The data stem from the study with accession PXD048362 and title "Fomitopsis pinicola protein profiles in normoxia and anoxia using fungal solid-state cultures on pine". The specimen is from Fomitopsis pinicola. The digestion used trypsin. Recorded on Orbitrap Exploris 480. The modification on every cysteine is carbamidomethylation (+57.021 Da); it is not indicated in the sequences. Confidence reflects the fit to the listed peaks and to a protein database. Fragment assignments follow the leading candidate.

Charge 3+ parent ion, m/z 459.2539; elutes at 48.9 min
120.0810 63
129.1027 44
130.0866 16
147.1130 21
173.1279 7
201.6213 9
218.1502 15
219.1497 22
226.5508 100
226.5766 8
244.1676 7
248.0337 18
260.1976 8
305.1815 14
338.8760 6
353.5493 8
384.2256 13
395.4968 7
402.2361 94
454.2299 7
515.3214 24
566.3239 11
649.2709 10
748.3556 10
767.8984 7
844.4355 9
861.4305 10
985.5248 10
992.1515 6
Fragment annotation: 147.11 y1 +K, 218.15 y2 +A, 305.18 y3 +S, 402.24 y4 +P, 201.62 y4²⁺, 515.32 y5 +L, 748.36 b6, 861.43 b7 +I, 129.10 y1-H2O, 130.09 y1-NH3, 384.23 y4-H2O, 120.08 imm. F
Peptide: VKDFEEILPSAK - 99%
PTMs: none; Share of listed intensity explained: 57%; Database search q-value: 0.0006; Protein match: NADP-dependent oxidoreductase domain-containing protein (FOMPIDRAFT_1024563, S8DZX5); Protein positions: 143-154; Precursor neutral mass: 1374.740 Da